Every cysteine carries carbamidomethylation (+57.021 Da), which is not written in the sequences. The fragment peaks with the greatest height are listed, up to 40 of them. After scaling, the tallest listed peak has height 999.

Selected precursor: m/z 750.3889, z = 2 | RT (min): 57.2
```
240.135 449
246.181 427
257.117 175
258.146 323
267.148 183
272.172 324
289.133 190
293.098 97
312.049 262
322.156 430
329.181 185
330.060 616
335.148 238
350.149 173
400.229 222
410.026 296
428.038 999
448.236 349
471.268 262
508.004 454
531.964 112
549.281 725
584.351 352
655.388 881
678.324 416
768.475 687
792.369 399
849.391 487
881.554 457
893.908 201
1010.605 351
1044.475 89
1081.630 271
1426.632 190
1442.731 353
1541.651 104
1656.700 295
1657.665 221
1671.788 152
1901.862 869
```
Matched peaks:
| m/z | ion |
|---|---|
| 272.172 | y2 |
| 400.229 | y3 |
| 471.268 | y4 |
| 584.351 | y5 |
| 655.388 | y6 |
| 768.475 | y7 |
| 881.554 | y8 |
| 1010.605 | y9 |
| 1081.630 | y10 |
Best match: DSSEAELLALAQPR - 99%
Modifications: none | Precursor error: +0.3 ppm | Explained intensity: 27% | Order taken from the database: D1-E4, P13-R14

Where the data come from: Runs appear to be phosphoproteomic analyses (HAMMOC phosphopeptide enrichment) of Klebsiella pneumoniae and a magA-related sample. The proteins were cleaved with trypsin.